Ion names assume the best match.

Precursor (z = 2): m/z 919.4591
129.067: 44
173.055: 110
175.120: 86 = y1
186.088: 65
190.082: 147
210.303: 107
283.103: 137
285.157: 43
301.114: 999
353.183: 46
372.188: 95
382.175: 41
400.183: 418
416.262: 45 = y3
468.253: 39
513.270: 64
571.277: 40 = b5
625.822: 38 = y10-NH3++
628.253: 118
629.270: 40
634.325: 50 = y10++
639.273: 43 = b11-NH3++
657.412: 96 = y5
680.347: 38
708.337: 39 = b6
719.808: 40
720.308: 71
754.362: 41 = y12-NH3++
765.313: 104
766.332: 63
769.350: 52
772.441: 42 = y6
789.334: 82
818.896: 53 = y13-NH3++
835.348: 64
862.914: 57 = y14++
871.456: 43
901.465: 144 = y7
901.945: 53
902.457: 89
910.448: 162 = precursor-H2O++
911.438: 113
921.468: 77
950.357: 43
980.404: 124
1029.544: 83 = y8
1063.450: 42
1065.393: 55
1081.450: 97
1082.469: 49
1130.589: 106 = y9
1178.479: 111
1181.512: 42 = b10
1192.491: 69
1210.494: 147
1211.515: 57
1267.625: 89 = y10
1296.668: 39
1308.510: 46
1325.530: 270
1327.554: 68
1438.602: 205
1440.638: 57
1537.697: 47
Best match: IAEQEHTQEDLQQLR
Posterior probability: 99%
PTMs: none | Precursor error: +3.8 ppm | Bond coverage: 9 of 14 | Protein match: Microtubule-actin cross-linking factor 1, isoforms 1/2/3/4/5 (MACF1, Q9UPN3) | Protein positions: 1091-1105 | Taxon: Homo sapiens

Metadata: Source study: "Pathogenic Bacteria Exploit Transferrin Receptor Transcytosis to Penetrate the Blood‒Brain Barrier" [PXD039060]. The material is from Homo sapiens. Sample conditions: strain: HBMEC (human brain microvascular endothelial cells). Protease for the digest: trypsin. Precursors were fragmented using HCD; instrument: Q Exactive HF.